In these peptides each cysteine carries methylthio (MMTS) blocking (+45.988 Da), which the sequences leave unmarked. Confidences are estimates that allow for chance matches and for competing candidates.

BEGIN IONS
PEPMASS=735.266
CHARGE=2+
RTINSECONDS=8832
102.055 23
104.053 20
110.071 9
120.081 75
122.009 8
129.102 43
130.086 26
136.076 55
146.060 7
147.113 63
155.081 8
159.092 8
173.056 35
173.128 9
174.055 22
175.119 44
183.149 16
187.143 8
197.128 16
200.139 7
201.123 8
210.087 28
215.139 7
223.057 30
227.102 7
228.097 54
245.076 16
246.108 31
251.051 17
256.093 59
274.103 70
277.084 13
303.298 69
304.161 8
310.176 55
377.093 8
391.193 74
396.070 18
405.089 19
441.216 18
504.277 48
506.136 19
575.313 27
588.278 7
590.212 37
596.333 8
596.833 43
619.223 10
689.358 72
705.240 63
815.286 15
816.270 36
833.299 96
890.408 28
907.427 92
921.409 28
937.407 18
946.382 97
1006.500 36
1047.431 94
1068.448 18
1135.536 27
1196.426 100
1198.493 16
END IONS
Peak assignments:
- 147.113: y1
- 310.176: y2
- 441.216: y3
- 590.212: y4
- 705.240: y5
- 833.299: y6
- 946.382: y7
- 1047.431: y8
- 1196.426: y9
- 173.056: b2
- 274.103: b3
- 129.102: y1-H2O
- 130.086: y1-NH3
- 815.286: y6-H2O
- 816.270: y6-NH3
- 256.093: b3-H2O
- 405.089: b4-H2O
- 506.136: b5-H2O
- 619.223: b6-H2O
- 246.108: a3
- 187.143: int. TL-CO
- 197.128: int. TL-H2O
- 215.139: int. TL
- 223.057: int. TC-CO
- 251.051: int. TC
- 396.070: int. DCM
- 104.053: immonium M
- 136.076: immonium Y
Proposed sequence: DGTCTLQDCMYK
Chance of being right: 0.99
Modifications: only the fixed ones
Molecular formula: C57H92N14O21S5
Explained intensity: 54%
Bond coverage: 10 of 11
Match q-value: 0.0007
Protein's organism: Mus musculus
Neutral mass: 1468.517 Da
Order taken from the database: D1-G2

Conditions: Sample from Mus musculus. The study asks how Fgf/Erk signalling inhibition in mouse trophoblast stem cells turns the repressor Erf into a partner of the NCoR1/2 co-repressor complex to drive differentiation. Flag-tagged Erf or Tbl1x was pulled down from nuclear extracts of PD0325901-treated cells and interactors were identified by mass spectrometry. These two runs are Tbl1x-3xFlag pull-downs after PD treatment. The sample: strain: TSGFP trophoblast stem cell line; material: trophoblast stem cells; genotype: Tbl1x-3xFlag overexpression; treatment: PD0325901; dose: 3 µM; extract: anti-FLAG co-immunoprecipitation of nuclear extract, on-bead digest; method: Q Exactive HF. Proteolytic enzyme: trypsin. How were the ions fragmented? By HCD.